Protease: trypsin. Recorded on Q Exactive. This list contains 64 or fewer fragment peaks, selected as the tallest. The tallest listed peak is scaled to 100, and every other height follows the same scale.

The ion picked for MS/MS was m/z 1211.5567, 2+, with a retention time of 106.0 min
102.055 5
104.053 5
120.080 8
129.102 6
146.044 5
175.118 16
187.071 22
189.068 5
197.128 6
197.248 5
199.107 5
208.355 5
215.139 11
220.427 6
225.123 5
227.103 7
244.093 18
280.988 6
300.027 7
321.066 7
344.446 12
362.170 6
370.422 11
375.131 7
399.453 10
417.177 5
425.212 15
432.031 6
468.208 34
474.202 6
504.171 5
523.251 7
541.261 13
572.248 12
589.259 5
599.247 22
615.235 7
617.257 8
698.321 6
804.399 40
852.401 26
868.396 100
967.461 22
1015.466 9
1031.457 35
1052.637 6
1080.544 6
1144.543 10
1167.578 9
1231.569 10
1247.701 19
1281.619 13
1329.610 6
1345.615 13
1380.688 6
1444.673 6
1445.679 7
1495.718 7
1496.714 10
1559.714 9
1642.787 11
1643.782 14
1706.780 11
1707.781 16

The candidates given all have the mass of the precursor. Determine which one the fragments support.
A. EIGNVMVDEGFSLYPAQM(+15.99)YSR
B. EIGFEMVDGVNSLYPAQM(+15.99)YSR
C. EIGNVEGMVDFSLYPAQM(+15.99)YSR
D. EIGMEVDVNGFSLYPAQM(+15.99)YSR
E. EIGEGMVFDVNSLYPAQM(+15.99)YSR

The answer is EIGEGMVFDVNSLYPAQM(+15.99)YSR, option E.

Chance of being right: 99%
Marked peaks: 868.396 is y7, 804.399 is y7-CH4SO, 1031.457 is y8, 468.208 is b5-H2O, 599.247 is b6-H2O, 967.461 is y8-CH4SO, 187.071 is int(GE), 244.093 is int(GEG), 1707.781 is y14 M+1, 175.118 is y1, 425.212 is y3, 1643.782 is y14-CH4SO M+1, 1281.619 is y11-CH4SO, 1345.615 is y11, 572.248 is y4, 215.139 is a2, 1706.780 is y14, 1642.787 is y14-CH4SO, 1496.714 is y13-CH4SO M+1, 1231.569 is y10, 1144.543 is y9, 1559.714 is y13, 1167.578 is y10-CH4SO, 617.257 is b6, 120.080 is immonium F, 375.131 is int(GEGM), 1445.679 is y12 M+1, 1495.718 is y13-CH4SO, 1380.688 is y12-CH4SO, 698.321 is b7-H2O, 1080.544 is y9-CH4SO, 1444.673 is y12, 362.170 is int(VFD), 589.259 is a6, 102.055 is a1, 417.177 is int(EGMV), 189.068 is int(GM), 104.053 is immonium M, 225.123 is b2-H2O